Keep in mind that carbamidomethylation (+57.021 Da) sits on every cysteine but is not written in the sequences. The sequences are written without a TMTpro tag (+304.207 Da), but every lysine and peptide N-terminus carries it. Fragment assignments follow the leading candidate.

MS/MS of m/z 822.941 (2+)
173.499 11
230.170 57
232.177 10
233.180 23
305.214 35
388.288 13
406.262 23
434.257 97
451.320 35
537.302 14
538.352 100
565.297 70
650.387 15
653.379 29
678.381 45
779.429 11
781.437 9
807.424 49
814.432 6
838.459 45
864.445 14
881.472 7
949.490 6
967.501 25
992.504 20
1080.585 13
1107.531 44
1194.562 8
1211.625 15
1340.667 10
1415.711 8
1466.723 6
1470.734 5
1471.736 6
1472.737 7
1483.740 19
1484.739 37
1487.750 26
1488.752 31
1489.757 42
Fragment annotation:
538.35  y2
434.26  b1
565.30  b2
807.42  b4
838.46  y5
678.38  b3
1107.53  b7
451.32  y1
305.21  whole tag
653.38  y3
967.50  y6
406.26  a1
992.50  b6
1211.63  y8
650.39  a3
537.30  a2
864.45  b5
1080.59  y7
779.43  a4
781.44  y4
1194.56  b8
949.49  y6-H2O
814.43  prec-NH3^2+
Proposed peptides: {"EMLEGQDSK": "99%"}
Formula: C57[13C]14H119N13[15N]4O24S | Matched intensity: 70% | Cleavages seen: 8 of 8 | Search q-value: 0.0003 | Neutral mass: 1643.867 Da

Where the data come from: The sample material stems from Rattus norvegicus. Recorded for this sample: material: whole brain. Proteins were cut into peptides with trypsin. Run on Orbitrap Fusion, fragmented with HCD.